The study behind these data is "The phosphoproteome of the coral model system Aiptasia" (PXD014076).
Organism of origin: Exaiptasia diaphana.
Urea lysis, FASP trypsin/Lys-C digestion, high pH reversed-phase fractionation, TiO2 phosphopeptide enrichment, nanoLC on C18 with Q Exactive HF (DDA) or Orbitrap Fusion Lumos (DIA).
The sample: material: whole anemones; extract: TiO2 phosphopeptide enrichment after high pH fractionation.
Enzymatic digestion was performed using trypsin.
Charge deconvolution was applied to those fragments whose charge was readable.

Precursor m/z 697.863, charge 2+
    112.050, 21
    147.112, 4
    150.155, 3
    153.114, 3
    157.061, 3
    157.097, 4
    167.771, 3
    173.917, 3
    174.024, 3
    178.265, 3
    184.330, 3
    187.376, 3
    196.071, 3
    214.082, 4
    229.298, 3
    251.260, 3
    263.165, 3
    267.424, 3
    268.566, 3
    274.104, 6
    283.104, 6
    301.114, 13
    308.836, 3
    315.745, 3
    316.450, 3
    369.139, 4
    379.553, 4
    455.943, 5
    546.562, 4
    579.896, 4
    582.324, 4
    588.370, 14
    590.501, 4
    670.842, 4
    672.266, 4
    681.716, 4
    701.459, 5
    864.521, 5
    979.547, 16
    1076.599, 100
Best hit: GSSSPDYLGTIAVK [99%]
Bonds covered: 7 of 13; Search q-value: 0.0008; From protein: Peptidase C14 caspase domain-containing protein (A0A913X894); Neutral mass: 1393.711 Da; Stretches of unproven order: G1-S3, G9-V13
Peak labels:
147.11	y1
588.37	y6
701.46	y7
864.52	y8
979.55	y9
1076.60	y10
582.32	y11++
214.08	b3-H2O
301.11	b4-H2O